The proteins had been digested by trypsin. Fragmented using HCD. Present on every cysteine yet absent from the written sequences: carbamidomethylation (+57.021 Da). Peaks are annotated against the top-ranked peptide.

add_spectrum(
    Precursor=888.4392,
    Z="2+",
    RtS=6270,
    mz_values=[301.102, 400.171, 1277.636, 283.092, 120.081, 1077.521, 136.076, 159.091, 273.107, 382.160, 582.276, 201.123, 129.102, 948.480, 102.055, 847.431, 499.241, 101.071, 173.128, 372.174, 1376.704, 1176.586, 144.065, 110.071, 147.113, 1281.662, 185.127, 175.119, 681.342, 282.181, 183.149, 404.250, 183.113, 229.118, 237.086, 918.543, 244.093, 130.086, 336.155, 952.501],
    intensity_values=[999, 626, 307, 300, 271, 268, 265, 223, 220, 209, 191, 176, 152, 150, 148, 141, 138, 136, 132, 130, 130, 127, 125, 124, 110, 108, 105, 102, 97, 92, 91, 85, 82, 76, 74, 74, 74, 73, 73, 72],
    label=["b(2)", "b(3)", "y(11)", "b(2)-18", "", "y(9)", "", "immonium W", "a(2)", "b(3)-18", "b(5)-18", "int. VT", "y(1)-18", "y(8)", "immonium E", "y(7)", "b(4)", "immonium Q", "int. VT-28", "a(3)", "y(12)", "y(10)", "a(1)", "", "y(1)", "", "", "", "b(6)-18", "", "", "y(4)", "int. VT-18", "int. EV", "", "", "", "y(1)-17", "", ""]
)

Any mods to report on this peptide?
Yes, namely acetylation on the N-terminus.

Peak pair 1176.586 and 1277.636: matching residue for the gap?
A residue mass of 101.048, that of threonine (T), matches the observed gap of 101.050.

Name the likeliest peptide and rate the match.
[+42.0106]-EEVVTVETWQEGSLK
Posterior probability: 99%

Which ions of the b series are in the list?
b2, b3 and b4.

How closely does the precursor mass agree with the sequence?
theoretical_mz=888.4385; error=+0.8 ppm.

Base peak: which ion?
The annotation at m/z 301.102 is b(2), which stands for the first 2 residues (EE), charge 1+.